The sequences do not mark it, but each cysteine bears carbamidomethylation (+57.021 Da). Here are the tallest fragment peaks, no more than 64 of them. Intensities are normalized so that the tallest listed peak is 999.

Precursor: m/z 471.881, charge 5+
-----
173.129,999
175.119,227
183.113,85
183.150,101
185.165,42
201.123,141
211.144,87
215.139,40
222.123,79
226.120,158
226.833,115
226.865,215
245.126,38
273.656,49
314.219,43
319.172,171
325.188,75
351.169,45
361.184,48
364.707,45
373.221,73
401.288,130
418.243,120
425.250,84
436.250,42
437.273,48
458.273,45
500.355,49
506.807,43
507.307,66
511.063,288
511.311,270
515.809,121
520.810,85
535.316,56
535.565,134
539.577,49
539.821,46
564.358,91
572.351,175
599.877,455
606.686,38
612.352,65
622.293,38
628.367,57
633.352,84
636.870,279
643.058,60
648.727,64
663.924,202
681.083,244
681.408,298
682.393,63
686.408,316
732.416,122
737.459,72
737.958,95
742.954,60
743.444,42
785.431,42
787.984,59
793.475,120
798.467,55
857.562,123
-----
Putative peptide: SLNPNRVTFKANRPFLVLIR (very high)
Modifications: none | Chemical formula: C108H179N33O26 | Monoisotopic mass: 2354.3699 Da | Explained intensity: 40% | Cleavages seen: 12 of 19 | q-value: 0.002 | Taxon: Equus caballus | Order taken from the database: S1-L2, N5-V7, N12-R13, P14-L16
Fragment ions:
- 173.129: a2
- 175.119: y1
- 183.113: b2-H2O
- 201.123: b2
- 325.188: int LNP
- 401.288: y3
- 500.355: y4
- 564.358: y9++
- 599.877: y10++
- 648.727: y16+++
- 663.924: y11++
- 681.083: y17+++
- 737.459: y12++
- 737.958: y12++ iso1
- 787.984: y13++
- 857.562: y7

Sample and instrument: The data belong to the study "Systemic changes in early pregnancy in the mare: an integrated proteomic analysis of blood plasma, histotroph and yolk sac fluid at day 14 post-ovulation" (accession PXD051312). Species of origin: Equus caballus. Conditions of this sample: health: non-pregnant; time: day 14 post-ovulation. The proteins underwent trypsin digestion. The fragments were produced by HCD.